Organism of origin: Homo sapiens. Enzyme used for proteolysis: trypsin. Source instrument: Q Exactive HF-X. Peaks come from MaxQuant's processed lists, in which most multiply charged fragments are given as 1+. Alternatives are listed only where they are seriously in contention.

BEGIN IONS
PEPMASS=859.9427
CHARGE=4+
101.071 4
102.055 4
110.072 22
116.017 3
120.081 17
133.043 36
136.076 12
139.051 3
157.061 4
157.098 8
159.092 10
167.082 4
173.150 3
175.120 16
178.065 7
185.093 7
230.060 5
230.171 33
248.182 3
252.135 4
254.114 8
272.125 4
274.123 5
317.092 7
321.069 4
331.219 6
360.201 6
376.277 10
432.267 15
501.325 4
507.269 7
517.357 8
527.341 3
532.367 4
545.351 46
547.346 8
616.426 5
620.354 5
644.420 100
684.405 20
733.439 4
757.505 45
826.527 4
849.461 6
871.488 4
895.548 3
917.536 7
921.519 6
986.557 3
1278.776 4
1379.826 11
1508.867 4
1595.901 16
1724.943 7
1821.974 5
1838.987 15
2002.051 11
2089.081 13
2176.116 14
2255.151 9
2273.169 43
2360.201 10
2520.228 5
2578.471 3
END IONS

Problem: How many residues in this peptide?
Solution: The peptide is 26 residues long.

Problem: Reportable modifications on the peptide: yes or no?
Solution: Yes. Modification(s): a TMT 6/10/11-plex tag on the N-terminus, carbamidomethylation on C6, carbamidomethylation on C7 and a TMT 6/10/11-plex tag on K18.

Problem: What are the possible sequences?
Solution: [+229.1629]-TTIVIC[+57.0215]C[+57.0215]SPSSYNESETK[+229.1629]STLLFGQR - confident

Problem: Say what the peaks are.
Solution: 175.12: y1 | 360.20: y3 | 507.27: y4 | 620.35: y5 | 733.44: y6 | 921.52: y8 | 1278.78: y9 | 1379.83: y10 | 1508.87: y11 | 1595.90: y12 | 1724.94: y13 | 1838.99: y14 | 2002.05: y15 | 2089.08: y16 | 2176.12: y17 | 2273.17: y18 | 2360.20: y19 | 2520.23: y20 | 331.22: b1 | 432.27: b2 | 545.35: b3 | 644.42: b4 | 757.51: b5 | 917.54: b6 | 1821.97: y14-17 | 2255.15: y18-18 | 527.34: b3-18 | 517.36: a3 | 616.43: a4 | 157.10: internal SP-28 | 167.08: internal SP-18 | 185.09: internal SP | 254.11: internal SPS-18 | 272.13: internal SPS | 274.12: internal IC[+57.0215] | 321.07: internal C[+57.0215]C[+57.0215] | 101.07: imm. Q | 102.06: imm. E | 120.08: imm. F | 133.04: imm. C(cam) | 136.08: imm. Y | 230.17: tag ion

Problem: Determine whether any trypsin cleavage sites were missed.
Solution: No cut occurred after K18, so the count is 1.